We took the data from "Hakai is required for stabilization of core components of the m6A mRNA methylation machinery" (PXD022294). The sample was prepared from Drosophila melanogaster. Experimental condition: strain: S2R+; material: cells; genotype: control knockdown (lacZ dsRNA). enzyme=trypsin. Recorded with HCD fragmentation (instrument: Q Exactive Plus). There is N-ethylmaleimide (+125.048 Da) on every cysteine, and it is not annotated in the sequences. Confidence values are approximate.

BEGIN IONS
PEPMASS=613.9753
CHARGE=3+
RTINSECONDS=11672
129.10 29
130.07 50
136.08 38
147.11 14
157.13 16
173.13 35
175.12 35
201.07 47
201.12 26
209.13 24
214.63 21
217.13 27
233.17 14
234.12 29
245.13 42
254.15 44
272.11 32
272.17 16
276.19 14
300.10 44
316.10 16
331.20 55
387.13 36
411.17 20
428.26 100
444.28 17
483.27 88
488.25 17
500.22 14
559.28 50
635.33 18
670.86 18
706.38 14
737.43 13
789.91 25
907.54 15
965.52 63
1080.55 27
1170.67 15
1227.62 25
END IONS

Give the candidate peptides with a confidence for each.
LSCAIFDPMGHVLPSK - near certain

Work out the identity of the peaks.
483.27 -> y9²⁺ | 965.52 -> y9 | 331.20 -> y3 | 387.13 -> internal-SCA | 173.13 -> a2 | 129.10 -> y1-H2O | 1080.55 -> y10 | 201.12 -> b2 | 1227.62 -> y11 | 411.17 -> b3-H2O | 635.33 -> internal-PMGHVL | 670.86 -> y12²⁺ | 444.28 -> y4 | 500.22 -> b4 | 706.38 -> y13²⁺ | 147.11 -> y1 | 737.43 -> y7

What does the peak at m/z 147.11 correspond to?
At m/z 147.11 the ion is y1, which denotes the last residue (K), charge 1+.

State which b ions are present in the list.
b2 and b4.

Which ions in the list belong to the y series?
y1, y3, y4, y7, y9, y10, y11, y12 and y13.

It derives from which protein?
Filamin-A (cher, Q9VEN1), residues 872 to 887.